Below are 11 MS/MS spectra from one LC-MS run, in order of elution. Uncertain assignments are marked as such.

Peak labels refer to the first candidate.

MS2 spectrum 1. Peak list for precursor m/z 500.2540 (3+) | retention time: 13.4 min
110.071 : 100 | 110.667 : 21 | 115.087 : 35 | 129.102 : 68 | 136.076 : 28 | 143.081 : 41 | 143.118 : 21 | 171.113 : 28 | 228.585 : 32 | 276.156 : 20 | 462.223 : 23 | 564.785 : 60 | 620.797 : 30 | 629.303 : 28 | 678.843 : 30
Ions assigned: 115.087: a2 | 129.102: y1-H2O | 143.081: b2 | 143.118: internal AV-CO | 171.113: internal AV | 276.156: y2 | 462.223: y4 | 564.785: y10 2+ | 620.797: y11-NH3 2+ | 629.303: y11 2+ | 678.843: y12 2+
Sequences that fit:
#1 AAVEGRDPQIGEEK (0.90)
Elemental formula: C62H103N19O24
Calculated monoisotopic mass: 1497.7423 Da
Mass error: -1.4 ppm
Order taken from the database: G5-I10, G11-E12, E13-K14

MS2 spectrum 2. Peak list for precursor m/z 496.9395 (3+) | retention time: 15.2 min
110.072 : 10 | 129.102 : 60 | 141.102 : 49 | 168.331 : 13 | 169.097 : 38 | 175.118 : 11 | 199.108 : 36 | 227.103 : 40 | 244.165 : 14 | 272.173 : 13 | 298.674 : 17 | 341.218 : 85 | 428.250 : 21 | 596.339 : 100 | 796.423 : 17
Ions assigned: 129.102: y1-H2O | 141.102: a2 | 169.097: b2 | 199.108: internal PE-CO | 227.103: internal PE | 244.165: y2 | 298.674: y6 2+ | 341.218: y3 | 428.250: y4 | 596.339: y6 | 796.423: y8
Sequences that fit:
#1 APEPVKAAEPASPPK (0.90)
Elemental formula: C67H109N17O21
Calculated monoisotopic mass: 1487.7984 Da
Mass error: -1.2 ppm
Order taken from the database: A1-P2, E3-A7, A8-E9, P10-A11, P14-K15

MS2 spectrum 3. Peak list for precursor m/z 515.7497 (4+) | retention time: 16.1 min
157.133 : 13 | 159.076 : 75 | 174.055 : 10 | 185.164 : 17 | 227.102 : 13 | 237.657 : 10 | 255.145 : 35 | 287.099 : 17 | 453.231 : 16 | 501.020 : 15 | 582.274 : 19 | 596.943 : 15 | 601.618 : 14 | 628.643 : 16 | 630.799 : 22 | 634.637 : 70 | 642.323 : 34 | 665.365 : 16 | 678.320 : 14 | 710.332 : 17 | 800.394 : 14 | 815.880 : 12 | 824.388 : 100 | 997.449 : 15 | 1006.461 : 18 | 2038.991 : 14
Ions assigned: 159.076: b2 | 227.102: internal EP | 255.145: y2 | 453.231: y9 2+ | 582.274: y11 2+ | 596.943: y16 3+ | 630.799: y12 2+ | 634.637: y17 3+ | 678.320: y7 | 800.394: b7
Sequences that fit:
#1 SALDRQEPEEARPGPGDHV (0.90)
Elemental formula: C85H134N28O32
Calculated monoisotopic mass: 2058.9719 Da
Mass error: -1.1 ppm
Order taken from the database: S1-A2, D4-E7, A11-R12, P13-D17, H18-V19

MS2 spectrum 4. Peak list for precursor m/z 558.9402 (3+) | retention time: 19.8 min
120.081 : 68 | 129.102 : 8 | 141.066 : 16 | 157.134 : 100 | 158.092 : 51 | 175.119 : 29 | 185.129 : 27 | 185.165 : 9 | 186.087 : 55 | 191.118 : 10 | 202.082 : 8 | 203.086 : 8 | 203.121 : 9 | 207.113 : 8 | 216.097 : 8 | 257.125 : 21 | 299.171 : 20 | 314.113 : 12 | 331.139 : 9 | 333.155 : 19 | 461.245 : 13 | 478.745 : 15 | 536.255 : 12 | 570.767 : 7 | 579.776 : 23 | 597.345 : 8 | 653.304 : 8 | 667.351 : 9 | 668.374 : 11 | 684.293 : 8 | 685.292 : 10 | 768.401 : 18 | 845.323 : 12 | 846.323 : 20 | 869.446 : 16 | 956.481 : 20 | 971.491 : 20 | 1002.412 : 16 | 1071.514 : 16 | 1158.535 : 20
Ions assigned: 120.081: immonium F | 157.134: a2 | 158.092: y1-NH3 | 175.119: y1 | 185.129: b2 | 186.087: internal NA | 202.082: internal NS | 216.097: internal TN | 299.171: b3 | 333.155: internal NAF | 478.745: y8 2+ | 536.255: y9 2+ | 570.767: y10-H2O 2+ | 579.776: y10 2+ | 653.304: y11 2+ | 667.351: y5 | 768.401: y6 | 869.446: y7 | 956.481: y8 | 1071.514: y9 | 1158.535: y10
Sequences that fit:
#1 AINAFSN(deam)STTNSYKR (0.99)
Elemental formula: C71H111N21O26
Calculated monoisotopic mass: 1673.8009 Da
Mass error: -1.3 ppm
Order taken from the database: A1-I2, N11-K14

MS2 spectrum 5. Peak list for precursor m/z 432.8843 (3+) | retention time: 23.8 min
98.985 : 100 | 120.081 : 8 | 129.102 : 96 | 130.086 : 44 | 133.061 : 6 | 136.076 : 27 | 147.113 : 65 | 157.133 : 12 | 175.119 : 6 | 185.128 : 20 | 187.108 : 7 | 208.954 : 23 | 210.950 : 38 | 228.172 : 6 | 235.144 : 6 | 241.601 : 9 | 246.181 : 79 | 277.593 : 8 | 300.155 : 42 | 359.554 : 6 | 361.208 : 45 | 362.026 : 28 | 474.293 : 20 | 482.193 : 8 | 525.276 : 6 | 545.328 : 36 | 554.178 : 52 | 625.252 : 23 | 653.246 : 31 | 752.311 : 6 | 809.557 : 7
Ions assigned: 129.102: y1-H2O | 130.086: y1-NH3 | 147.113: y1 | 157.133: internal AL-CO | 185.128: internal AL | 228.172: y2-H2O | 246.181: y2 | 277.593: b5 2+ | 300.155: internal ALD | 361.208: y3 | 474.293: y4 | 545.328: y5 | 554.178: b5 | 625.252: a6 | 653.246: b6 | 752.311: b7
Sequences that fit:
#1 NDKGDVVALDVK + an aluminium ion in place of three protons (+23.958 Da) (site open) (0.90)

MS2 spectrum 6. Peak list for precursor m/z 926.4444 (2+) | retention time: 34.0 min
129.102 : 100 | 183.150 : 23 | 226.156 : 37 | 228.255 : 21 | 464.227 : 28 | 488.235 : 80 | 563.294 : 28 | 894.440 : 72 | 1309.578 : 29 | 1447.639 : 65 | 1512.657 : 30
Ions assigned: 464.227: y3 | 563.294: y4 | 894.440: p-CH4SO 2+ | 1309.578: y11 | 1447.639: y13-CH4SO
Sequences that fit:
#1 KIVSDGNGM(ox)NAWVAW(diox)R (0.30)
#2 KIVSDGNGMNAW(ox)VAW(diox)R (0.10)
#3 anything else (0.60)
Too few site-determining ions to place the modification firmly.

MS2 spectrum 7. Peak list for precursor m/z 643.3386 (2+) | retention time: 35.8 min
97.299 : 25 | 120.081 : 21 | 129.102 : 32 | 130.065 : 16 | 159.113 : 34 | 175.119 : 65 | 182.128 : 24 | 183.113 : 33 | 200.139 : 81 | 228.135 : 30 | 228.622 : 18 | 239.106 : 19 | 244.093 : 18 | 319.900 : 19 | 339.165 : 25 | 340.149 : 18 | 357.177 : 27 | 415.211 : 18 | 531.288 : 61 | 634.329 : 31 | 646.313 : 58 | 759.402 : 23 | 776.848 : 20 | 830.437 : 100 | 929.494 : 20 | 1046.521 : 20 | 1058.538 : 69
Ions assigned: 175.119: y1 | 200.139: a2 | 228.135: b2 | 339.165: b3-H2O | 340.149: b3-NH3 | 357.177: b3 | 531.288: y5 | 634.329: p-H2O 2+ | 646.313: y6 | 759.402: y7 | 830.437: y8 | 929.494: y9 | 1058.538: y10
Sequences that fit:
#1 QVEVAIN(deam)GIGER (0.99)
Elemental formula: C54H92N16O20
Calculated monoisotopic mass: 1284.6674 Da
Mass error: -3.7 ppm
Order taken from the database: Q1-V2, G8-E11

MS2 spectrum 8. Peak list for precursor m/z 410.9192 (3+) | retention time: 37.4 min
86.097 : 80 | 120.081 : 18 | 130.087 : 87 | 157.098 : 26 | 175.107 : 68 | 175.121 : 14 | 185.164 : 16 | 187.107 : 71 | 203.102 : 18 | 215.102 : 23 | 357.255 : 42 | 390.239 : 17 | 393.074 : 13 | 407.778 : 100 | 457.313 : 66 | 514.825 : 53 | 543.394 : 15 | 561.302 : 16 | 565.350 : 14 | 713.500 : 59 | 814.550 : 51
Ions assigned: 86.097: immonium L/I | 175.107: a2 | 175.121: y1 | 187.107: internal DV-CO | 203.102: b2 | 215.102: internal DV | 357.255: y6 2+ | 407.778: y7 2+ | 457.313: y8 2+ | 514.825: y9 2+ | 543.394: y4 | 565.350: y10 2+ | 713.500: y6 | 814.550: y7
Sequences that fit:
#1 TTDVTGIIK(me)LR (0.85)
#2 anything else (0.15)
Elemental formula: C54H99N15O17
Calculated monoisotopic mass: 1229.7343 Da
Mass error: +1.2 ppm
Order taken from the database: G6-I7, I8-L10

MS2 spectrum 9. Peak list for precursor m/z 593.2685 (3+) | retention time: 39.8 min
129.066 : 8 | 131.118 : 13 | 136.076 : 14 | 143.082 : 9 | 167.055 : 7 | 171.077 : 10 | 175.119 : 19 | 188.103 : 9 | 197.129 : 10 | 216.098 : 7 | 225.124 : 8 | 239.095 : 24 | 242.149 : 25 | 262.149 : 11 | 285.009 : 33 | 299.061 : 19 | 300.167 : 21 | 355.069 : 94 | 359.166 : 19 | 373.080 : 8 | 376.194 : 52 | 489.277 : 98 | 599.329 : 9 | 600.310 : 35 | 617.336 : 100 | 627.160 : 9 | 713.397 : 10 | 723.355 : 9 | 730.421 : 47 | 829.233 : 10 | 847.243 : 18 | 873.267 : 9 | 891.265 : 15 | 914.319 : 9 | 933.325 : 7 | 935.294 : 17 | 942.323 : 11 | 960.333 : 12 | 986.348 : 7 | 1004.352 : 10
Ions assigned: 136.076: immonium Y | 175.119: y1 | 188.103: a2 | 216.098: b2 | 242.149: internal LQ | 262.149: y2 | 300.167: y5-H2O 2+ | 359.166: y3-NH3 | 376.194: y3 | 489.277: y4 | 599.329: y5-H2O | 600.310: y5-NH3 | 617.336: y5 | 713.397: y6-NH3 | 730.421: y6 | 935.294: b9
Sequences that fit:
#1 NTDGSTDYGILQINSR + an aluminium ion in place of three protons (+23.958 Da) (site open) (0.90)

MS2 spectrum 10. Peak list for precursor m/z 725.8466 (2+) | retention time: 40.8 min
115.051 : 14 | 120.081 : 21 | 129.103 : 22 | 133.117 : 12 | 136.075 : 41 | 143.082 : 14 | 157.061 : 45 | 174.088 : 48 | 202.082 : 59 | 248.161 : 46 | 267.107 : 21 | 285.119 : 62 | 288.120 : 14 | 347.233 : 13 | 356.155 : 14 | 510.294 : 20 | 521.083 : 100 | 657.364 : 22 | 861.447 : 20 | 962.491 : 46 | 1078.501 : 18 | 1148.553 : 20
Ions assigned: 120.081: immonium F | 129.103: y1-H2O | 136.075: immonium Y | 174.088: a2 | 202.082: b2 | 248.161: y2 | 285.119: b3-H2O | 288.120: internal TAD | 347.233: y3 | 356.155: b4-H2O | 510.294: y4 | 657.364: y5 | 861.447: y7 | 962.491: y8 | 1148.553: y10
Sequences that fit:
#1 NSTADTGFFYVTK (0.99)
Elemental formula: C66H95N15O22
Calculated monoisotopic mass: 1449.6776 Da
Mass error: +0.7 ppm
Order taken from the database: N1-S2, A4-D5, G7-F8, T12-K13

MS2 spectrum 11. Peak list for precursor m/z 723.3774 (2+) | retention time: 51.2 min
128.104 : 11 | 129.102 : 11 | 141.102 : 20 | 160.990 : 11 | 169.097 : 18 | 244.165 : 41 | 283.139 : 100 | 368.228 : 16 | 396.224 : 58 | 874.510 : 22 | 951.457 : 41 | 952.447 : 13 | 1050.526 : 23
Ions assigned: 129.102: y1-H2O | 141.102: a2 | 169.097: b2 | 244.165: y2 | 283.139: b3 | 368.228: a4 | 396.224: b4 | 951.457: y8 | 1050.526: y9
Sequences that fit:
#1 PANLVISDFNMPK (0.90)
Elemental formula: C65H104N16O19S
Calculated monoisotopic mass: 1444.7384 Da
Mass error: +1.3 ppm
Order taken from the database: P1-A2, I6-M11, P12-K13

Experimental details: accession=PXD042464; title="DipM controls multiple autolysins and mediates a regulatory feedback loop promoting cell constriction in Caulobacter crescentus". Organism: Caulobacter vibrioides. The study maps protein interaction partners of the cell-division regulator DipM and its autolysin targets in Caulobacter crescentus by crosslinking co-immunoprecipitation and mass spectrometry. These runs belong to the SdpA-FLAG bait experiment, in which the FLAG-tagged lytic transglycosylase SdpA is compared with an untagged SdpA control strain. Conditions of this sample: strain: NA1000 derivative; material: cells; extract: anti-FLAG co-immunoprecipitation after formaldehyde crosslinking. The sample was digested using trypsin. How were the spectra acquired? On Q Exactive Plus, using HCD.